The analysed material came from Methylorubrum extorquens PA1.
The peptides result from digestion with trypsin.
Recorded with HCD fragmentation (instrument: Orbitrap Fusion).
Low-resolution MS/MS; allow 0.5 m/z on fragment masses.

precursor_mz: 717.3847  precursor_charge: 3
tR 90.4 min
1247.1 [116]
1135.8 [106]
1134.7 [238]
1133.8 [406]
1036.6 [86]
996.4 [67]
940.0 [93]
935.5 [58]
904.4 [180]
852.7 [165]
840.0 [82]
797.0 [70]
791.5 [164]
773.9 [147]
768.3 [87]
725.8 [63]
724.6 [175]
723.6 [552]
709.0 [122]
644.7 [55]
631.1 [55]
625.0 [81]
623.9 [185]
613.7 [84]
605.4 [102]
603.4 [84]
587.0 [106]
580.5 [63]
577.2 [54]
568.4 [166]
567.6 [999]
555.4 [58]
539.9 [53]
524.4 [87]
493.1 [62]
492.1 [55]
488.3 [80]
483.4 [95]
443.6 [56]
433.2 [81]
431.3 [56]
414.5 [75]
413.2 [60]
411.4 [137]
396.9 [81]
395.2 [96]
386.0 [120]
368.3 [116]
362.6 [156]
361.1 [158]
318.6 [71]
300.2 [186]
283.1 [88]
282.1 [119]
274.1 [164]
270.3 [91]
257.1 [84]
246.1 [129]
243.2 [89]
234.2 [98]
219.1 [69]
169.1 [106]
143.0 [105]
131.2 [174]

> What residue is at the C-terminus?
Lysine, K.

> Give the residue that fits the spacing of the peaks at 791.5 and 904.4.
Observed difference: 112.9. Matching residue: leucine or isoleucine (L/I). Residue mass: 113.1.

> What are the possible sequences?
LC(cam)SMLEGIIPALEPAHALSK (prob. 99%)

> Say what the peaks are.
567.6 = y11^2, 723.6 = y7, 1133.8 = y11, 1134.7 = y11 isotope, 623.9 = y12^2, 904.4 = b8, 724.6 = y7 isotope, 852.7 = y8, 791.5 = b7, 274.1 = b2, 362.6 = y7^2, 709.0 = y14^2, 605.4 = b5, 234.2 = y2, 483.4 = y9^2, 1036.6 = y10, 555.4 = y5, 492.1 = b4

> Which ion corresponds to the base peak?
m/z 567.6: y11^2, the last 11 residues (PALEPAHALSK), charge 2+.

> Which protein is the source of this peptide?
Tryptophan synthase beta chain (trpB, B7L1H4), residues 357 to 376.

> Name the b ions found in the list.
b2, b4, b5, b7 and b8.